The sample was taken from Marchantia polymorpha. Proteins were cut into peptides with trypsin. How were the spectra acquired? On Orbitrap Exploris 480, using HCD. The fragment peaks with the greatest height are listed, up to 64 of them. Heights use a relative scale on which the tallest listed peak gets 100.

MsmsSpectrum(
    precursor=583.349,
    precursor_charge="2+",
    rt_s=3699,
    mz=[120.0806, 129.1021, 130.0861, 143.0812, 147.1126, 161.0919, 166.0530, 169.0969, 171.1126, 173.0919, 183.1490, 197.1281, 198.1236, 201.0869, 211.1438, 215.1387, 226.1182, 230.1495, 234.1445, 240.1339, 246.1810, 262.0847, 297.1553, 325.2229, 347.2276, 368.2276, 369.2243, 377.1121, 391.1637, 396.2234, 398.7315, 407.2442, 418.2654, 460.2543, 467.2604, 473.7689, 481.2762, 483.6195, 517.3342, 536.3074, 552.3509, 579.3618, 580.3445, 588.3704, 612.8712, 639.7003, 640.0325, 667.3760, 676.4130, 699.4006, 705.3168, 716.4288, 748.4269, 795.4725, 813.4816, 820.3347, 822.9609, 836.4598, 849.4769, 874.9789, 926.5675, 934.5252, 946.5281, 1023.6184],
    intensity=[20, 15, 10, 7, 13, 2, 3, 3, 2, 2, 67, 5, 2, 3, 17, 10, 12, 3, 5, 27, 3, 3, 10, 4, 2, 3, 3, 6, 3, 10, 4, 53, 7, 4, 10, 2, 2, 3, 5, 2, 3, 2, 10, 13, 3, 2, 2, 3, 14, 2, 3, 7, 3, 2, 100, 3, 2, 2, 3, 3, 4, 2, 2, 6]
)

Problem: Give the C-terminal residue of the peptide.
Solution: Lysine, K.

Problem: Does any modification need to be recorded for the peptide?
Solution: No modification to report.

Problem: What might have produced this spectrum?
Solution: AAPIPQAVALSK
Conf.: very strong, 99%

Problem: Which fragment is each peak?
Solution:
- y1-H2O, 129.1021
- y1-NH3, 130.0861
- b2, 143.0812
- y1, 147.1126
- internal AP, 169.0969
- internal AV, 171.1126
- internal PI-CO, 183.1490
- internal PQ-CO, 198.1236
- internal PI, 211.1438
- internal PQ, 226.1182
- y2, 234.1445
- b3, 240.1339
- internal PQA, 297.1553
- y3, 347.2276
- internal PQAV, 396.2234
- y8-NH3²⁺, 398.7315
- y8²⁺, 407.2442
- y4, 418.2654
- internal PQAVA, 467.2604
- y5, 517.3342
- internal PQAVAL, 580.3445
- y6, 588.3704
- y7-NH3, 699.4006
- y7, 716.4288
- b8, 748.4269
- y8-H2O, 795.4725
- y8, 813.4816
- y9, 926.5675
- y10, 1023.6184

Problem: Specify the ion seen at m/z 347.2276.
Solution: The peak at m/z 347.2276 is assigned to y3, which represents the last 3 residues (LSK), charge 1+.